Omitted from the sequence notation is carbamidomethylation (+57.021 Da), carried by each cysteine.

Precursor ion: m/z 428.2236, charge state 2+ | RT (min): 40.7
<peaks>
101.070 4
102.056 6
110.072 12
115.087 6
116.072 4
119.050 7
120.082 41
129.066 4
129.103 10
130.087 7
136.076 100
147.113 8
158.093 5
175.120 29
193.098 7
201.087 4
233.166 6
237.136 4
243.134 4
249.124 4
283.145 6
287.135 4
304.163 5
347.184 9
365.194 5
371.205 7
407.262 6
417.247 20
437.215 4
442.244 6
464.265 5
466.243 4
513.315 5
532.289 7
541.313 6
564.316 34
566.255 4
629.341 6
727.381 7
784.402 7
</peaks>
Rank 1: AGYFLER
Certainty: 0.99
Modified residues: none
Mass error: +4.7 ppm
Share of listed intensity explained: 63%
Backbone bonds with an ion: 6 of 6
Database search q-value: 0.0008
Precursor neutral mass: 854.433 Da
Residues whose order the peaks leave open: none
Peak identities:
  175.12 y1+
  304.16 y2+
  417.25 y3+
  564.32 y4+
  727.38 y5+
  784.40 y6+
  129.07 b2+
  158.09 y1-NH3+
  287.14 y2-NH3+
  101.07 a2+
  243.13 LE internal
  102.06 Imm-E
  120.08 Imm-F
  136.08 Imm-Y

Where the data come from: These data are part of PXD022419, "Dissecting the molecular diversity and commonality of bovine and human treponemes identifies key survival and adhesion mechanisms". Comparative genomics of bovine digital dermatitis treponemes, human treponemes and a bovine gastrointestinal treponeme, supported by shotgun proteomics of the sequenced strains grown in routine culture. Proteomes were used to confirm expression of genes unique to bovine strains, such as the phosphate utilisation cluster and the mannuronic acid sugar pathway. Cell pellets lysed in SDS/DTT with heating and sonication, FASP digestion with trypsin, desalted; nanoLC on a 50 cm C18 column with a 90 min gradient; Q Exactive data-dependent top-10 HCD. Recorded for this sample: organism: Treponema sp. T19; material: cell pellet. Protease: trypsin. Instrument | Q Exactive.